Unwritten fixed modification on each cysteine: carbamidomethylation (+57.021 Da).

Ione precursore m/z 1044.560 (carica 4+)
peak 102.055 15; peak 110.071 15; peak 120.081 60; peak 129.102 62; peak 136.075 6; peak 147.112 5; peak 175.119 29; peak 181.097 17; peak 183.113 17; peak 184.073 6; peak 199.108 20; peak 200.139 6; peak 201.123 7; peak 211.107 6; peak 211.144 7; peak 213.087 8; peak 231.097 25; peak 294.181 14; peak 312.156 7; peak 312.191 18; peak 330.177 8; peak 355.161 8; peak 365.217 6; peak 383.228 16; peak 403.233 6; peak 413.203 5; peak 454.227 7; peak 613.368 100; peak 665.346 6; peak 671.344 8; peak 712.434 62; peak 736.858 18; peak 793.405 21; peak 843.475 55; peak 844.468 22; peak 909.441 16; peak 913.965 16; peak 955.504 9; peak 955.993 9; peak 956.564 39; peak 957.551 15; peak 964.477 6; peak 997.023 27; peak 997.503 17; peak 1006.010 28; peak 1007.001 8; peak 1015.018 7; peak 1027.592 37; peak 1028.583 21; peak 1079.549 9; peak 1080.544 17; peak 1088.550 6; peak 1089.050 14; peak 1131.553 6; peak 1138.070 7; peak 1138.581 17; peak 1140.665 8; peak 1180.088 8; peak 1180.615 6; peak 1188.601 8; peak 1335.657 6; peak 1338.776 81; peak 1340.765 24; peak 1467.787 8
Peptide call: CIAKPENVPETVHLLGATTFVTEVTEPTLALMVPLLDR
Confidence: tentative
Measured neutral mass: 4174.211 Da
Matched peaks: immonium E = 102.06, immonium H = 110.07, immonium F = 120.08, y1 = 175.12, int. PT-H2O = 181.10, int. TV-H2O = 183.11, int. PT = 199.11, int. AK = 200.14, int. TV = 201.12, int. PL = 211.14, int. ET-H2O = 213.09, int. ET = 231.10, int. PTL-H2O = 294.18, int. PTL = 312.19, int. PTLA = 383.23, y3 = 403.23, y5 = 613.37, y6 = 712.43, y7 = 843.48, y8 = 956.56, y9 = 1027.59, y10 = 1140.67, y12 = 1338.78

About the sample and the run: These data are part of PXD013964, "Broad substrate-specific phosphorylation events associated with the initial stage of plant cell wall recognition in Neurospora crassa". The sample material stems from Neurospora crassa. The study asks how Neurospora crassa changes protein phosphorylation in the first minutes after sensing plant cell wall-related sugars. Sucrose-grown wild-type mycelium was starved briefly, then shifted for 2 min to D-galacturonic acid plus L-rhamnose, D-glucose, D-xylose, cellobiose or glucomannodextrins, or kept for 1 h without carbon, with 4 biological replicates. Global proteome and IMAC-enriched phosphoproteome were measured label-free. Sample conditions: strain: FGSC 2489; genotype: wild type; medium: Vogel's salts, pre-grown on 2% sucrose; treatment: glucomannodextrins; dose: 2 mM; time: 2 minute. Proteolytic enzyme: trypsin. Measurements were performed with Q Exactive as the instrument.